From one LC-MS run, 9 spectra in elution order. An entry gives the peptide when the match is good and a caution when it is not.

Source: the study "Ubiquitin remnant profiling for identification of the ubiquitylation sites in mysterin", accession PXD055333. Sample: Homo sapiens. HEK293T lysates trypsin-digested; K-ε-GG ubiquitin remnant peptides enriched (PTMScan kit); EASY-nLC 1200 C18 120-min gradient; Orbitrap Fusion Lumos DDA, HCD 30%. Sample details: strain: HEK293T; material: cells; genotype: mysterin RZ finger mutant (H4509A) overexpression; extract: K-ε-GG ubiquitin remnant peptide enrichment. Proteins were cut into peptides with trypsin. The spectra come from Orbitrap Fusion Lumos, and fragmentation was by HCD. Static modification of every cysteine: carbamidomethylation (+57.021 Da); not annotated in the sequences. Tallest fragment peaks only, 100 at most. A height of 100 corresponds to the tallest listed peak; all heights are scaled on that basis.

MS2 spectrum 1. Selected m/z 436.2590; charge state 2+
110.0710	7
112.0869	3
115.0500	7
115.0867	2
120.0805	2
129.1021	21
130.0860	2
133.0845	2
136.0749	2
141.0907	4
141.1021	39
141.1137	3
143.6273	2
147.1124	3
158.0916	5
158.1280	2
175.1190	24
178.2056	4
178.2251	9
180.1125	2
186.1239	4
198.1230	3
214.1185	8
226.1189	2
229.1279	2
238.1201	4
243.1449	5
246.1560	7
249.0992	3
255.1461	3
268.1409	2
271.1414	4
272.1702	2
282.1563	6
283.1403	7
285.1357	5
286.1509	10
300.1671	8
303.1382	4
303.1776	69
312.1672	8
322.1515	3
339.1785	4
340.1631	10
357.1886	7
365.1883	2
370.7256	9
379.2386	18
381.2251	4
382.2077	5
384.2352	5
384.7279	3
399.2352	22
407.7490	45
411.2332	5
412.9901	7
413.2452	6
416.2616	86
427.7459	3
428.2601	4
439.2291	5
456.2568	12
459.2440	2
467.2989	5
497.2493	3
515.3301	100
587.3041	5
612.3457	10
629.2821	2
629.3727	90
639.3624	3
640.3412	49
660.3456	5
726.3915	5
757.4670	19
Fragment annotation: 112.0869 is immonium R-NH3, 158.0916 is y1-NH3, 175.1190 is y1, 186.1239 is internal NV-CO, 214.1185 is internal NV, 229.1279 is y2-NH3, 246.1560 is y2, 286.1509 is y3-NH3, 303.1776 is y3, 339.1785 is b2-H2O, 340.1631 is b2-NH3, 357.1886 is b2, 399.2352 is y4-NH3, 416.2616 is y4, 427.7459 is precursor-NH3^2+, 428.2601 is a3, 439.2291 is b3-NH3, 456.2568 is b3, 515.3301 is y5, 612.3457 is y6-NH3, 629.3727 is y6
Peptide: K(gg)NVIGAR
Certainty: 99%
Modified residues: a diglycine remnant of ubiquitin on K1; Matched intensity: 56%; Organism: Homo sapiens

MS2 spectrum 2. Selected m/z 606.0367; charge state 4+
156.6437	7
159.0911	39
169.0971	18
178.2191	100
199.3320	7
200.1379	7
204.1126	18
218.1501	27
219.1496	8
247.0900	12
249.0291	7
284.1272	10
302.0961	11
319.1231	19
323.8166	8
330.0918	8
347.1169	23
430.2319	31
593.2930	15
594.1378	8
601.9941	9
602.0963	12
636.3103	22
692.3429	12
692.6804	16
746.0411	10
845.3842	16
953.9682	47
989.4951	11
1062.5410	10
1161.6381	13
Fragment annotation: 159.0911 is immonium W, 169.0971 is internal PA, 200.1379 is y2-H2O, 218.1501 is y2, 319.1231 is a2, 347.1169 is b2, 430.2319 is y4, 593.2930 is y5, 636.3103 is y15^3+, 692.3429 is y17^3+, 692.6804 is y17^3+ M+1, 953.9682 is y15^2+, 989.4951 is y16^2+, 1062.5410 is y8, 1161.6381 is y9
Peptide: WCPAPDCHHVVK(gg)VQYPDAK
Certainty: 90%
Modified residues: a diglycine remnant of ubiquitin on K12; Matched intensity: 55%; Organism: Homo sapiens

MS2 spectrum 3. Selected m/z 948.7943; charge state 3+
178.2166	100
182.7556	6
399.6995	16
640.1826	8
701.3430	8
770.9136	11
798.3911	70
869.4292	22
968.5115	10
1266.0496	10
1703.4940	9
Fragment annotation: 399.6995 is y6^2+, 701.3430 is y5, 798.3911 is y6, 869.4292 is y7
Peptide: YLAK(gg)NSATLFSASDYEVAPPEYHR via the M+1 peak
Certainty: 60%

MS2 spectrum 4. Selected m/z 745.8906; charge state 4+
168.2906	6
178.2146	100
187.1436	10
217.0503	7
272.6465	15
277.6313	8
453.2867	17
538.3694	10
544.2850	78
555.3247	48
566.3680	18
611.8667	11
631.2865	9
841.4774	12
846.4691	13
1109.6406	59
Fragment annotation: 272.6465 is y6^2+, 544.2850 is y6, 555.3247 is y10^2+, 566.3680 is internal LLPK(gg), 611.8667 is y11^2+, 841.4774 is y16^2+, 1109.6406 is y10
Peptide: DQQK(gg)DAEAEGLSGTTLLPK(gg)LIPSGAGR
Certainty: 35%

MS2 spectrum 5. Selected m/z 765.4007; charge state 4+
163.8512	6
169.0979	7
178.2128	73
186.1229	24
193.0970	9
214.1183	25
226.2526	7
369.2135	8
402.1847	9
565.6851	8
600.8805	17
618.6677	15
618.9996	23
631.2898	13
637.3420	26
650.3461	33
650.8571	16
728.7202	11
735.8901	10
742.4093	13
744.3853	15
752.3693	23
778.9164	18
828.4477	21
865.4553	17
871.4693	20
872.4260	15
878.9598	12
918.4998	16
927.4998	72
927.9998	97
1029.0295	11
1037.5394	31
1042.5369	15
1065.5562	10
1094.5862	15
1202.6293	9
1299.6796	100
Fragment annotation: 186.1229 is a2, 214.1183 is b2, 369.2135 is internal PTVA, 618.6677 is y16^3+, 618.9996 is y16^3+ M+1, 631.2898 is b6, 637.3420 is y4, 650.3461 is y10^2+, 752.3693 is y5, 778.9164 is y13^2+, 828.4477 is y14^2+, 865.4553 is y6, 872.4260 is b8, 878.9598 is y15^2+, 918.4998 is y16-H2O^2+, 927.4998 is y16^2+, 927.9998 is y16^2+ M+1, 1029.0295 is y18-NH3^2+, 1037.5394 is y18^2+, 1042.5369 is b10, 1065.5562 is y8, 1202.6293 is y9, 1299.6796 is y10
Peptide: NVASVCLQIGYPTVASVPHSIIN(deam)GYK(gg)R
Certainty: 50%

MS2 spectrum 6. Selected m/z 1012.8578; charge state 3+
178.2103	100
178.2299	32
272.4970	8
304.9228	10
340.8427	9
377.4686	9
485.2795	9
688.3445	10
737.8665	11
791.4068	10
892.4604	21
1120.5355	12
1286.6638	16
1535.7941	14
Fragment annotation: 485.2795 is b4, 791.4068 is y6, 892.4604 is y7, 1286.6638 is b10, 1535.7941 is y13
Peptide: KVEQDTETK(gg)ITISSLQDLTLYNPER via the M+1 peak
Certainty: 45%
Competing matches: K(gg)VEQDTETKITISSLQDLTLYNPER via the M+1 peak (10%)
Same sequence; the site is what is uncertain.

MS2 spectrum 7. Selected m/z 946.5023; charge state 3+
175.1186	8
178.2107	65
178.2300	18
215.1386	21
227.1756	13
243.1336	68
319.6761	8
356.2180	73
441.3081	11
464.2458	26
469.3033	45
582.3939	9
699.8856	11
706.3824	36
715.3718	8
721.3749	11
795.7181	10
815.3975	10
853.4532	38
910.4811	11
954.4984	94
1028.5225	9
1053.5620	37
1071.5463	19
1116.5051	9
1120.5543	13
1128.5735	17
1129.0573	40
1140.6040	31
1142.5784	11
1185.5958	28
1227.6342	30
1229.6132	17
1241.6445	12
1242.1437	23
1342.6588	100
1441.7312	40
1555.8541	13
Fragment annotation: 175.1186 is y1, 215.1386 is a2, 227.1756 is internal LL, 243.1336 is b2, 356.2180 is b3, 441.3081 is a4, 464.2458 is y4, 469.3033 is b4, 582.3939 is b5, 706.3824 is y5, 721.3749 is y12^2+, 853.4532 is y6, 954.4984 is y7, 1053.5620 is y8, 1128.5735 is y18^2+, 1140.6040 is y9, 1227.6342 is y10, 1241.6445 is y20^2+, 1242.1437 is y20^2+ M+1, 1342.6588 is y11, 1441.7312 is y12
Peptide: LELLIDK(gg)TENLVDSSVTFK(gg)TTSR
Certainty: 75%

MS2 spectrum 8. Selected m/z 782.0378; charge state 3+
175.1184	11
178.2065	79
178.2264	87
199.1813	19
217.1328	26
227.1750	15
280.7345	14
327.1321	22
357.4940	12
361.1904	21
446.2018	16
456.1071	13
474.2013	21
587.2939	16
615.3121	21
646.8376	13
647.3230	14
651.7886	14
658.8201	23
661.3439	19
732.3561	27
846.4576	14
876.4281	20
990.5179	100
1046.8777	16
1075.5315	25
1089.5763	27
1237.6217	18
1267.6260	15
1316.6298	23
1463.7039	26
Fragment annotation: 175.1184 is y1, 658.8201 is y10^2+, 732.3561 is y6, 1316.6298 is y10, 1463.7039 is y11
Peptide: MCTIRMSFVK(gg)GWGAEYHR via the M+1 peak
Certainty: 60%
Competing matches: LLAEMSSFCGDMEKLETNLR (5%)
More than one peptide fits the precursor and some of the fragments.

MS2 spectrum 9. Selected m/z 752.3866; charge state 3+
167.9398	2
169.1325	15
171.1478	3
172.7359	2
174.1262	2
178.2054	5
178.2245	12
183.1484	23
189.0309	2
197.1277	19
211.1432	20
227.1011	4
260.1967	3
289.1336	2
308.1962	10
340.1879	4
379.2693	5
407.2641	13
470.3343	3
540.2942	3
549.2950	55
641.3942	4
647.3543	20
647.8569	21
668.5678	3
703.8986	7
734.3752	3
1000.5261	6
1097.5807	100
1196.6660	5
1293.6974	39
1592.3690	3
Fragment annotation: 169.1325 is internal PV-CO, 197.1277 is internal PV, 260.1967 is y2, 540.2942 is y9-H2O^2+, 549.2950 is y9^2+, 647.3543 is y11^2+, 647.8569 is y11^2+ M+1, 1097.5807 is y9, 1293.6974 is y11
Peptide: AEKEM(ox)KNNPVHLITEEDLK via the M+1 peak
Certainty: 55%